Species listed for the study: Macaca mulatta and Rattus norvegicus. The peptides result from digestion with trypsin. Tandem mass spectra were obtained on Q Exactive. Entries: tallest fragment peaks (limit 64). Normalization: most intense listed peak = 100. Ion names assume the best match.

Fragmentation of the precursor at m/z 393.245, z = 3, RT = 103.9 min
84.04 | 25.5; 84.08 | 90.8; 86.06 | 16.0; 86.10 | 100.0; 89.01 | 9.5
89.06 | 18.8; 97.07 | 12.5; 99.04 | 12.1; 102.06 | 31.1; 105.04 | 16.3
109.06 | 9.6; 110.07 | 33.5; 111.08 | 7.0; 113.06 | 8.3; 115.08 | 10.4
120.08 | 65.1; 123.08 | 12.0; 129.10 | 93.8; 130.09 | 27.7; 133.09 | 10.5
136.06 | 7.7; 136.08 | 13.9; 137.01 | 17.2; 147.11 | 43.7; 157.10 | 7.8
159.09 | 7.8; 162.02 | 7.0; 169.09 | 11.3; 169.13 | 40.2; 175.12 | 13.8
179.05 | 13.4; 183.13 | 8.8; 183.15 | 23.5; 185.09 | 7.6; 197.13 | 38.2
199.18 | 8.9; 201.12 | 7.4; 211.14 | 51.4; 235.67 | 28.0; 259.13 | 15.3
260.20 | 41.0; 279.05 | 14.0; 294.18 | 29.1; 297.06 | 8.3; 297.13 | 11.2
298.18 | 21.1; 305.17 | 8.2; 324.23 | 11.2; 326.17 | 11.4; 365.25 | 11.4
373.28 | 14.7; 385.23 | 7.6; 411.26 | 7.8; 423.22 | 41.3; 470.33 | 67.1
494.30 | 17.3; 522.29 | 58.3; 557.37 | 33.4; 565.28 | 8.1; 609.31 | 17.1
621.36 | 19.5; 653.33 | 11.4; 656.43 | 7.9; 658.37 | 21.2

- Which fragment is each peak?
  84.04 immonium E-H2O | 84.08 immonium K-NH3 | 86.10 immonium L/I | 102.06 immonium E | 129.10 y1-H2O | 130.09 y1-NH3 | 147.11 y1 | 169.13 a2 | 197.13 b2 | 235.67 y4++ | 260.20 y2 | 294.18 b3 | 298.18 int SPL | 324.23 int PLI | 326.17 int PVE | 373.28 y3 | 411.26 int SPLI | 423.22 int PPVE | 470.33 y4 | 494.30 a5 | 522.29 b5 | 557.37 y5 | 621.36 b6 | 656.43 y6

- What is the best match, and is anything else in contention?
  1) VPPVEVSPLIK - firm